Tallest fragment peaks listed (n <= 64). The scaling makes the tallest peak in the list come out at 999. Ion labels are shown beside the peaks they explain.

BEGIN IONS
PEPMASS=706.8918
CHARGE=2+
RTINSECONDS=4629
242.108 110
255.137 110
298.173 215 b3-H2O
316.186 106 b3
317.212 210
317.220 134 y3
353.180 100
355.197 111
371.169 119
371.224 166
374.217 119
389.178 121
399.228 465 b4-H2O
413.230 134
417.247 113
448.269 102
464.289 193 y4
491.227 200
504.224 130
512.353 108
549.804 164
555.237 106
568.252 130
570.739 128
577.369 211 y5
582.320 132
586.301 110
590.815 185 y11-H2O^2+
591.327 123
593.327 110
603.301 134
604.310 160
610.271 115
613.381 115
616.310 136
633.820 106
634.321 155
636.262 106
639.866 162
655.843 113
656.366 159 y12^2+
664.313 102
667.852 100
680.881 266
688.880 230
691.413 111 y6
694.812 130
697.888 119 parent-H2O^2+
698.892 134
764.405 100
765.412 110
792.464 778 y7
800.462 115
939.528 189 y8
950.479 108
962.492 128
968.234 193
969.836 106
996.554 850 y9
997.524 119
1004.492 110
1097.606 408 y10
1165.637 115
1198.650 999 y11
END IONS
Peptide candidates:
1. TLTTGFTNLFLGK (confidence 99%)
Modifications: none
Elemental formula: C66H105N15O19
Precursor error: -1.5 ppm
Explained intensity: 44%
Bonds covered: 10 of 12
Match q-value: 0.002
Protein: Outer membrane protein beta-barrel domain-containing protein (SAMN05444388_102608, A0A1M6WKS6)
Residues: 70-82
Precursor neutral mass: 1411.769 Da
Order not fixed by the main ion series: L11-K13

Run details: Sampled organism(s): Flavobacterium johnsoniae. Recorded for this sample: medium: CYE medium. Protein digestion was performed with trypsin. Acquisition was done on timsTOF Pro.